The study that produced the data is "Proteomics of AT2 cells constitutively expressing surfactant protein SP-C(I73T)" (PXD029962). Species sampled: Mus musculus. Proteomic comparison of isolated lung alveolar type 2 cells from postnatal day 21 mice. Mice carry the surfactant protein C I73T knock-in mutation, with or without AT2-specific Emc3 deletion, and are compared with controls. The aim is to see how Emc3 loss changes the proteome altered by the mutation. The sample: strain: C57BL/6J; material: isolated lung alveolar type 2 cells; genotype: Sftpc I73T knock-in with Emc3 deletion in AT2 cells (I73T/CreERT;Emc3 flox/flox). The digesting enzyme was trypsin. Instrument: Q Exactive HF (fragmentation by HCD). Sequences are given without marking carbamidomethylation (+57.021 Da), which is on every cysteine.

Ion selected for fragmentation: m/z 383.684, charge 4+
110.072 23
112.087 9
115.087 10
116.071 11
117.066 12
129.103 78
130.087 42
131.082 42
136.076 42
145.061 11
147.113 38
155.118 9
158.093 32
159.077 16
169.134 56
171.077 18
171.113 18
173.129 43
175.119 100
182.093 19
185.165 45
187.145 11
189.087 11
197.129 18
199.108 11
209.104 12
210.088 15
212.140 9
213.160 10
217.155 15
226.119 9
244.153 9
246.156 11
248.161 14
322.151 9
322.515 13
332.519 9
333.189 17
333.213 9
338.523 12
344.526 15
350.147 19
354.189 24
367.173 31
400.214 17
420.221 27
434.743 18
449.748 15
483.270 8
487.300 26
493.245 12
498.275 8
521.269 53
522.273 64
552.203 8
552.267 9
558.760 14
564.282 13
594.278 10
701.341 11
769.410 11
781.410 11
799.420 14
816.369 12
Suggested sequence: GSLSAGDKDHACSVK
Probability correct: 99%
Runners-up: nothing close
Formula: C61H102N20O24S
Calculated monoisotopic mass: 1530.7097 Da
Matched intensity: 21%
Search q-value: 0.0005
Taxon: Mus musculus
Observed mass: 1530.707 Da
Matched peaks: [(129.103, "y1-H2O"), (130.087, "y1-NH3"), (147.113, "y1"), (110.072, "H immonium"), (558.760, "y10++"), (564.282, "y5"), (493.245, "y4"), (117.066, "a2"), (816.369, "y7"), (701.341, "y6"), (145.061, "b2"), (594.278, "y11++"), (333.213, "y3")]